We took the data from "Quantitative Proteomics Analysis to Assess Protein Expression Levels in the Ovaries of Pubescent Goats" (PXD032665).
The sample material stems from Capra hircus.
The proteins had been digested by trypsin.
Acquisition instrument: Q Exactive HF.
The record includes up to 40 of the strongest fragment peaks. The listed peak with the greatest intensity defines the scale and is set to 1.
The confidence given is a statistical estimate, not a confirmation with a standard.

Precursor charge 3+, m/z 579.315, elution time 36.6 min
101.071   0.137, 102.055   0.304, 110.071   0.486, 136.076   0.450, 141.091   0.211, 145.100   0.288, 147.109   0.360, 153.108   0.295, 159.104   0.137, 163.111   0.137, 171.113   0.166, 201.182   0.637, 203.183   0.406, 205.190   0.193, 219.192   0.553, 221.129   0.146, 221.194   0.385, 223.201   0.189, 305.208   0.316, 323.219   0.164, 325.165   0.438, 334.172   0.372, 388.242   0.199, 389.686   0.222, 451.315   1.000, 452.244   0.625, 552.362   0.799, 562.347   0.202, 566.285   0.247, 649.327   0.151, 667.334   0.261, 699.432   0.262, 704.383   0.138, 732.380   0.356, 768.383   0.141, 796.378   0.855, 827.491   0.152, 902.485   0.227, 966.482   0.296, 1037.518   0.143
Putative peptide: [iTRAQ8plex]-M[Oxidation]NTELGAFTK[iTRAQ8plex] (confidence 0.90)
Share of listed intensity explained: 47%
Cleavages seen: 9 of 9
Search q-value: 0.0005
Protein's organism: Capra hircus
Order not fixed by the main ion series: none
Peaks accounted for:
| m/z | ion |
|---|---|
| 102.055 | imm. E |
| 305.208 | cleaved tag |
| 451.315 | y1 |
| 452.244 | b1 |
| 552.362 | y2 |
| 566.285 | b2 |
| 649.327 | b3-18 |
| 667.334 | b3 |
| 699.432 | y3 |
| 732.380 | b4-64 |
| 768.383 | a4 |
| 796.378 | b4 |
| 827.491 | y5 |
| 902.485 | b6-64 |
| 966.482 | b6 |
| 1037.518 | b7 |